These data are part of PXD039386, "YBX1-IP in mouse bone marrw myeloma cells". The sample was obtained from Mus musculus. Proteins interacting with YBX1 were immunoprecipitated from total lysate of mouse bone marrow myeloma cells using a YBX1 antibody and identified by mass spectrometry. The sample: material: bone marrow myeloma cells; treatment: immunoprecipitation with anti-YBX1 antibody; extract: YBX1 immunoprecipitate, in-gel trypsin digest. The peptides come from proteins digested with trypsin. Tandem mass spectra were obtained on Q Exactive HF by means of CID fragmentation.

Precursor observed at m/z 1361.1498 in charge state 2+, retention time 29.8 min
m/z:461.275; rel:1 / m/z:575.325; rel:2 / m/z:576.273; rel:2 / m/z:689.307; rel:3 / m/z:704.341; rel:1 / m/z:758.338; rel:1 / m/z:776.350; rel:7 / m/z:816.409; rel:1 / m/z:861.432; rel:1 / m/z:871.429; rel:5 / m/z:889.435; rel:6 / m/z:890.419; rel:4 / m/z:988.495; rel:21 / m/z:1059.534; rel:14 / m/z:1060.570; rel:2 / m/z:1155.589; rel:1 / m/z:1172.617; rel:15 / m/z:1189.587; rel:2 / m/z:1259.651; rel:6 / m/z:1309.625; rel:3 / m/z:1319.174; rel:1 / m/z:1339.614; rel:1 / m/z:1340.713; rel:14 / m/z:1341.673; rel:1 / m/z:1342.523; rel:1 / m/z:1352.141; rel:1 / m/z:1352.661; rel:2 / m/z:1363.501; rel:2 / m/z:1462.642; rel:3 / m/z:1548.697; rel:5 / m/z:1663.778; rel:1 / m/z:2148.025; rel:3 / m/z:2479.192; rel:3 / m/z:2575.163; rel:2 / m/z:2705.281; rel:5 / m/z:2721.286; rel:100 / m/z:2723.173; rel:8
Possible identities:
  [Carbamidomethyl]-VSTTENSLVALSVPAEDDTC[Carbamidomethyl]NSQVK | long shot
Fragment annotation: 461.28: y4, 575.33: y5, 689.31: b6, 758.34: b7-H2O, 776.35: b7, 861.43: a8, 871.43: b8-H2O, 889.44: b8, 988.50: b9, 1059.53: b10, 1155.59: b11-NH3, 1172.62: b11, 1259.65: b12, 1340.71: b13-H2O, 1341.67: b13-NH3, 1352.14: precursor-H2O^2, 1352.66: precursor-NH3^2, 1462.64: y13, 2575.16: b24, 2721.29: precursor